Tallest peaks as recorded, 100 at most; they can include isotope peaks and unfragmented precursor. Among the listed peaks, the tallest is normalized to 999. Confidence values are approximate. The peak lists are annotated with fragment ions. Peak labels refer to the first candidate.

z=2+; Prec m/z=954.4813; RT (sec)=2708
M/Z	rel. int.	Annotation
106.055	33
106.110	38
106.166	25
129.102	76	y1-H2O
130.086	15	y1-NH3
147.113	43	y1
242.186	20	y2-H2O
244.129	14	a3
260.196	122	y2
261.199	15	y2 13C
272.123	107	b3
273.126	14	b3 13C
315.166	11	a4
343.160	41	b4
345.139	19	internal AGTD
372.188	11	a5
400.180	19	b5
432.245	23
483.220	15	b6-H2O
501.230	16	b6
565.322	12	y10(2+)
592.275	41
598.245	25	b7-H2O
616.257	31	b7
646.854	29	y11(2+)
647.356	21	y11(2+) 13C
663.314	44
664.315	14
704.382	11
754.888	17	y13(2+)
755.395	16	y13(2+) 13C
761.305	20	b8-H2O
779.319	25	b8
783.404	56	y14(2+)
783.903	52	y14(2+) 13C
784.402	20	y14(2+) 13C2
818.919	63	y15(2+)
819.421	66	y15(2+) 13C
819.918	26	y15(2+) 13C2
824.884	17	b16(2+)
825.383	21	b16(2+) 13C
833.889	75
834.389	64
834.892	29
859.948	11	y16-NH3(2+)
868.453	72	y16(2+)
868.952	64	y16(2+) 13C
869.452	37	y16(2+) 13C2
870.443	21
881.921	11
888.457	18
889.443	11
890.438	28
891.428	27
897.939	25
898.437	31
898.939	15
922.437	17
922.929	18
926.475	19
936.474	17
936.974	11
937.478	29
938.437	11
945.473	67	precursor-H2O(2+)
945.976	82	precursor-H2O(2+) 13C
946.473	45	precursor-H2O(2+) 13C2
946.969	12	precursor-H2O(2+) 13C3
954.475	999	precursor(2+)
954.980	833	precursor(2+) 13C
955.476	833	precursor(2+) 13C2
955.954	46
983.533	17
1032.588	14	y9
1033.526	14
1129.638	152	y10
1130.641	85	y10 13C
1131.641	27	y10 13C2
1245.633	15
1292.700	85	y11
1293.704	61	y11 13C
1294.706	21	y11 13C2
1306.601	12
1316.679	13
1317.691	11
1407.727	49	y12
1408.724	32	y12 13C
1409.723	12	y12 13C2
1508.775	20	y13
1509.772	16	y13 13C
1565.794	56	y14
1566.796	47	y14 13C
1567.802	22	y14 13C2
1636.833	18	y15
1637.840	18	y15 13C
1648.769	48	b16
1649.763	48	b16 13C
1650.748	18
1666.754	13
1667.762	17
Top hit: GDVAGTDYPKAC[Carbamidomethyl]GDLKLK 99%
Monoisotopic mass: 1906.9459 Da
Error: +1.1 ppm
Bond coverage: 10 of 17
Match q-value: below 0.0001
Stretches of unproven order: G1-D2, K10-K16

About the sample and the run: Proteins were proteolysed with trypsin. Fragmentation: HCD; instrument: Orbitrap Exploris 480.